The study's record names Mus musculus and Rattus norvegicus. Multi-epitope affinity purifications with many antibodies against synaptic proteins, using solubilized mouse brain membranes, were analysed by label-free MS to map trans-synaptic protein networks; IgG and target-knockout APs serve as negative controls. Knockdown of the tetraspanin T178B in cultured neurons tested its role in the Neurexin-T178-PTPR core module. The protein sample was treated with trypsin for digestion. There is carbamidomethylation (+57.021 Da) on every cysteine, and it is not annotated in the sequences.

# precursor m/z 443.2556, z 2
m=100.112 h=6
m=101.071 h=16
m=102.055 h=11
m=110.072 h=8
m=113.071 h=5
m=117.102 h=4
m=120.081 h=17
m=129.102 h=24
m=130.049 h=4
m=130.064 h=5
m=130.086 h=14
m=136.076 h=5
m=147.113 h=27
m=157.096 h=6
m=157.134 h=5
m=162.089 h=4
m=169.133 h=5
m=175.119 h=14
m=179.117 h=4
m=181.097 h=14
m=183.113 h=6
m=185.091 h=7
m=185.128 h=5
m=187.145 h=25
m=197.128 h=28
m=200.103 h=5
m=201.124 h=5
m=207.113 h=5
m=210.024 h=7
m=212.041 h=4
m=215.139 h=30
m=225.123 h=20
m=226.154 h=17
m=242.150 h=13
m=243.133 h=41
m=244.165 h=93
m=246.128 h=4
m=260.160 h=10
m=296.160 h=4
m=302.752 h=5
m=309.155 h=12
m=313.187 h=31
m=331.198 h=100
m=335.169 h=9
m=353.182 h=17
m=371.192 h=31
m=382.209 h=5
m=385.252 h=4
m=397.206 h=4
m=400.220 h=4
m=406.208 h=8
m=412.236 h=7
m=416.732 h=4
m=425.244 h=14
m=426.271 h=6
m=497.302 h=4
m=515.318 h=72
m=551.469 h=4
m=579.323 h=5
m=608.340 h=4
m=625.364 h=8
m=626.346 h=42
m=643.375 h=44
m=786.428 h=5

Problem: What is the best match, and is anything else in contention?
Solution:
1. [Formyl]-TLQAISPK [good, 85%]
2. another sequence or form [speculative, 15%]

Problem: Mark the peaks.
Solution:
imm Q 101.071
a1 102.055
y1-H2O 129.102
b1 130.049
y1-NH3 130.086
y1 147.113
internal SP-CO 157.096
internal AI-CO 157.134
internal IS-H2O 183.113
internal SP 185.091
internal AI 185.128
internal QA 200.103
internal IS 201.124
a2 215.139
b2-H2O 225.123
y2-H2O 226.154
internal LQ 242.150
b2 243.133
y2 244.165
y3-H2O 313.187
y3 331.198
b3-H2O 353.182
b3 371.192
internal QAIS 400.220
y4-H2O 426.271
y5-H2O 497.302
y5 515.318
y6-H2O 625.364
y6-NH3 626.346
y6 643.375

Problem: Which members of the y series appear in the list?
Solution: y1, y2, y3, y5 and y6.